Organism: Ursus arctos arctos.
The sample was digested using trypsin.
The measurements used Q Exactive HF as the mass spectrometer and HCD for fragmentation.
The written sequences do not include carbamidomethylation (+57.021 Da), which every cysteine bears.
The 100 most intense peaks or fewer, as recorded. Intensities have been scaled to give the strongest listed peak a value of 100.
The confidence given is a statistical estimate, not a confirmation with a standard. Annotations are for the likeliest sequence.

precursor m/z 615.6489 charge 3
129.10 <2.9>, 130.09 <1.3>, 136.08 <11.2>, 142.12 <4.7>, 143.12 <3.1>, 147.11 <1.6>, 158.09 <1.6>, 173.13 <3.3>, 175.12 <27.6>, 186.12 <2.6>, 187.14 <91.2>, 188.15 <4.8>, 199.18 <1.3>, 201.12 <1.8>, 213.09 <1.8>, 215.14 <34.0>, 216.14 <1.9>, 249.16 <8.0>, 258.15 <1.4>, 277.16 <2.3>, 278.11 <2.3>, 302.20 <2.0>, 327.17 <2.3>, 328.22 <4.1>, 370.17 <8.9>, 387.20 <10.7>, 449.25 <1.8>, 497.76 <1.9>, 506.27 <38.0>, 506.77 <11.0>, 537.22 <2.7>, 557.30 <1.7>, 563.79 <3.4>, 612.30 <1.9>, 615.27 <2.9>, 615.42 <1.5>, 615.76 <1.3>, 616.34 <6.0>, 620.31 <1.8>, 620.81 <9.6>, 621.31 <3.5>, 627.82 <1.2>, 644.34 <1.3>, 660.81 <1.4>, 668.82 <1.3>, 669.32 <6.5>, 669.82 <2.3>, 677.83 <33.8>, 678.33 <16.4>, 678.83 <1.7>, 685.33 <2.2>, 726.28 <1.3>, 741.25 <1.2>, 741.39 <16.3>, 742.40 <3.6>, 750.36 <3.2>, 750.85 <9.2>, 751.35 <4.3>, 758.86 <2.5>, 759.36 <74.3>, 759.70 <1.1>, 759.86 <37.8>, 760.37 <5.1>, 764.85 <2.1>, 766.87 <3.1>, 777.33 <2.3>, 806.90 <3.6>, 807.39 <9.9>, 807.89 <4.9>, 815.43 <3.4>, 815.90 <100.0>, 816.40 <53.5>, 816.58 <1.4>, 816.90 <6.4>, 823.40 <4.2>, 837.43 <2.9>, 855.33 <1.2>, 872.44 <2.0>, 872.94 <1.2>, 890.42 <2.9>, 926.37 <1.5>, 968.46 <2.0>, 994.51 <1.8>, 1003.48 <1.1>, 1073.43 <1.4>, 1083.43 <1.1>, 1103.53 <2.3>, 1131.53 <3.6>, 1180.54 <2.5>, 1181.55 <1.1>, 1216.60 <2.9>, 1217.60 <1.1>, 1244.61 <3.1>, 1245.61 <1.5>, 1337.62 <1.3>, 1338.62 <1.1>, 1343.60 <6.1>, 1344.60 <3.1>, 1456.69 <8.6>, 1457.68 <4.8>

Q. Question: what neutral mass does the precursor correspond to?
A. A neutral mass of 1843.925 Da follows from (m/z − 1.00728) × 3.

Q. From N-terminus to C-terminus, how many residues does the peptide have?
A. 16 residues in total.

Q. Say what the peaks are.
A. 175.12 (y1), 387.20 (y3), 557.30 (y5), 644.34 (y6), 741.39 (y7), 449.25 (y8++), 506.27 (y9++), 563.79 (y10++), 620.81 (y11++), 677.83 (y12++), 759.36 (y13++), 815.90 (y14++), 872.44 (y15++), 215.14 (b2), 328.22 (b3), 158.09 (y1-NH3), 370.17 (y3-NH3), 994.51 (y9-NH3), 612.30 (y11-NH3++), 1337.62 (y12-NH3), 668.82 (y12-H2O++), 669.32 (y12-NH3++), 750.36 (y13-H2O++), 750.85 (y13-NH3++), 806.90 (y14-H2O++), 807.39 (y14-NH3++), 187.14 (a2), 213.09 (int. PD), 249.16 (int. IY-CO), 258.15 (int. SGI), 277.16 (int. IY), 278.11 (int. YN), 136.08 (immonium Y), 188.15 (a2 isotope), 216.14 (b2 isotope), 506.77 (y9++ isotope), 621.31 (y11++ isotope), 669.82 (y12-NH3++ isotope), 678.33 (y12++ isotope), 678.83 (y12++ 2nd isotope), 742.40 (y7 isotope), 751.35 (y13-NH3++ isotope), 759.86 (y13++ isotope), 760.37 (y13++ 2nd isotope), 816.40 (y14++ isotope), 816.90 (y14++ 2nd isotope), 872.94 (y15++ isotope), 1338.62 (y12-NH3 isotope)

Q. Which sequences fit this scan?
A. TIIYNNN[+0.9840]NRPSGIPDR
Estimated confidence: near certain

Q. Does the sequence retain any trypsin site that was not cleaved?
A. None.